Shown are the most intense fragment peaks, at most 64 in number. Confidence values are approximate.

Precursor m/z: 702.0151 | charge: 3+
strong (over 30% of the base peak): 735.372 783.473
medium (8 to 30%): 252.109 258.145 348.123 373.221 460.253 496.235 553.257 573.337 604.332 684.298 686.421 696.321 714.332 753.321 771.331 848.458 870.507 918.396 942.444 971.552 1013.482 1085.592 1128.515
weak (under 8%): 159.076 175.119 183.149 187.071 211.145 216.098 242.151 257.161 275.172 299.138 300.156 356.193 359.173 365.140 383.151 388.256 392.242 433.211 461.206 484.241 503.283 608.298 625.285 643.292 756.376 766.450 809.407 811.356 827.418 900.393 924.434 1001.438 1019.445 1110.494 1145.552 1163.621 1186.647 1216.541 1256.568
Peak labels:
  175.12 y_1
  183.15 internal PL-28
  211.15 internal PL
  216.10 internal TN
  252.11 b_2
  356.19 y_3-17
  359.17 internal NML
  365.14 b_3-18
  373.22 y_3
  383.15 b_3
  392.24 y_7^2
  460.25 y_4
  496.24 b_4
  553.26 b_5
  573.34 y_5
  684.30 b_6
  686.42 y_6
  753.32 b_7-18
  766.45 y_7-17
  771.33 b_7
  783.47 y_7
  870.51 y_8
  900.39 b_8-18
  918.40 b_8
  971.55 y_9
  1001.44 b_9-18
  1019.45 b_9
  1085.59 y_10
  1186.65 y_11
Hits: {"HNMLGMSFTNTSPLLSPTR": 0.99}
Modifications: none
Chemical formula: C90H146N26O28S2
Theoretical neutral mass: 2103.0241 Da
Mass error: -0.3 ppm
Explained intensity: 58%
Bond coverage: 16 of 18
From protein: Malate dehydrogenase (g.23221, A0A1B6G8U9)
Residues whose order the peaks leave open: H1-N2, P17-T18

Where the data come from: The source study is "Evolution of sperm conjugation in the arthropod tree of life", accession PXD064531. The sample: organism: Cuerna striata; material: spermatostyles (pooled from several males); extract: SDS-PAGE gel slice, in-gel tryptic digest; fraction: gel slice 3. Enzyme: trypsin. The mass spectrometer used for acquisition was Orbitrap Fusion Lumos.